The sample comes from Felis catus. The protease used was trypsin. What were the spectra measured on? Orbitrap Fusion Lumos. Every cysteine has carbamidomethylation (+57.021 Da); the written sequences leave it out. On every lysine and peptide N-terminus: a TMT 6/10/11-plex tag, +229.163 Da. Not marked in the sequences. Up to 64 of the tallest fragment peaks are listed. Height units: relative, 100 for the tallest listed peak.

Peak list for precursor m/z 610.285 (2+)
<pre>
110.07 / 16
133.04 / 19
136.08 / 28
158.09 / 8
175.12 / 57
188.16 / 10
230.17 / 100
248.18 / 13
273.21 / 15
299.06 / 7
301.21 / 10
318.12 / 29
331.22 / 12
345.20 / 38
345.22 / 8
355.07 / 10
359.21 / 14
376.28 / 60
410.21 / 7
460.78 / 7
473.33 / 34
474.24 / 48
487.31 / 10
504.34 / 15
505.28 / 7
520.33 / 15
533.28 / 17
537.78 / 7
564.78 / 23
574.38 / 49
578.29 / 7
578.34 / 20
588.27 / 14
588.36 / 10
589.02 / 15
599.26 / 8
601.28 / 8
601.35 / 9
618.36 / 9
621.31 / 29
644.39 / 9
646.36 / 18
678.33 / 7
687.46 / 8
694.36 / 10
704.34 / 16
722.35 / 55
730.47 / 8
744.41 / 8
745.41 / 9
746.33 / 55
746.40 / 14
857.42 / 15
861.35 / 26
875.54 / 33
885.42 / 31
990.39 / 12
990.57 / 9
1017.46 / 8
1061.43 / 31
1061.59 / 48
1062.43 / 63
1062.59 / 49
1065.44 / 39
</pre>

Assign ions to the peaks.
175.12  y1 +R
599.26  y4 +TYC
746.33  y5 +F
861.35  y6 +D
359.21  b1 +E
474.24  b2 +D
621.31  b3 +F
722.35  b4 +T
885.42  b5 +Y
158.09  y1-NH3
318.12  y2-NH3
704.34  b4-H2O
331.22  a1
694.36  a4
857.42  a5
601.28  parent-H2O++
133.04  immonium C(cam)
136.08  immonium Y
230.17  intact tag

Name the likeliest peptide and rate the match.
  EDFTYCR [99%]

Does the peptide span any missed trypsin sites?
Zero missed sites.

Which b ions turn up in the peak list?
b1, b2, b3, b4 and b5.

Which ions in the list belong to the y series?
y1, y4, y5 and y6.

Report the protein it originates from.
Lysosomal alpha-mannosidase (MAN2B1, O46432), residues 490 to 496.